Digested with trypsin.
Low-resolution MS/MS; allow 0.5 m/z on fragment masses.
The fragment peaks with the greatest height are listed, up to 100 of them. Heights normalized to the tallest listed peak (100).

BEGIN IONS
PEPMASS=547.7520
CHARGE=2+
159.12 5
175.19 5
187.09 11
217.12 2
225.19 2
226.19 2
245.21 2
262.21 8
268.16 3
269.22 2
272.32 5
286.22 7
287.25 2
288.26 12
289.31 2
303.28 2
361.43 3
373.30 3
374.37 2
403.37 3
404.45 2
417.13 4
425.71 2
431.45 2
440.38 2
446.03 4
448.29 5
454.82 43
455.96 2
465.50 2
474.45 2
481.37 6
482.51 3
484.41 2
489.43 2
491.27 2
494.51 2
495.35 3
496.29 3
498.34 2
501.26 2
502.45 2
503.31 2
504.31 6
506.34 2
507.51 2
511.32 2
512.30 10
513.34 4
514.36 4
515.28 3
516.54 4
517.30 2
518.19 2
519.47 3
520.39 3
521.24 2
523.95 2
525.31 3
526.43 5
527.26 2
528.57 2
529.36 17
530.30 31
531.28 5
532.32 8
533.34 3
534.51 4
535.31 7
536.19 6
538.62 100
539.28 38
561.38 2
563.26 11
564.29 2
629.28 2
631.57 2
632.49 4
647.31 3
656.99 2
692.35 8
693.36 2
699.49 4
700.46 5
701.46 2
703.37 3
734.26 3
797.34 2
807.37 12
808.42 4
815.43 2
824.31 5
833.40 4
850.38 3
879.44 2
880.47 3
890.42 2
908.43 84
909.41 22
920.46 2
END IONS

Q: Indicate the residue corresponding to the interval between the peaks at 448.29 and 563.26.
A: Gap of 114.97 observed, consistent with residue mass 115.03 for aspartate (D).

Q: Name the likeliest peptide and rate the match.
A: SVTDEDSVSR 99%

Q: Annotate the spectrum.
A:
  159.12 a2+
  175.19 y1+
  187.09 b2+
  262.21 y2+
  288.26 b3+
  448.29 y4+
  454.82 y8++
  532.32 b5+
  533.34 b5+ M+1
  538.62 prec-H2O++
  563.26 y5+
  564.29 y5+ M+1
  647.31 b6+
  692.35 y6+
  693.36 y6+ M+1
  734.26 b7+
  807.37 y7+
  808.42 y7+ M+1
  815.43 b8-H2O+
  833.40 b8+
  890.42 y8-H2O+
  908.43 y8+
  909.41 y8+ M+1

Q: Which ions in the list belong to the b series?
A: b2, b3, b5, b6, b7 and b8.

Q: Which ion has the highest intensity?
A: The identity of the m/z 538.62 peak is prec-H2O++: the whole peptide after loss of water.

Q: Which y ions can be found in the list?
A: y1, y2, y4, y5, y6, y7 and y8.

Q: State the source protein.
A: SLIT-ROBO Rho GTPase-activating protein 1 (CGI_10021472, K1Q0J3), residues 823 to 832.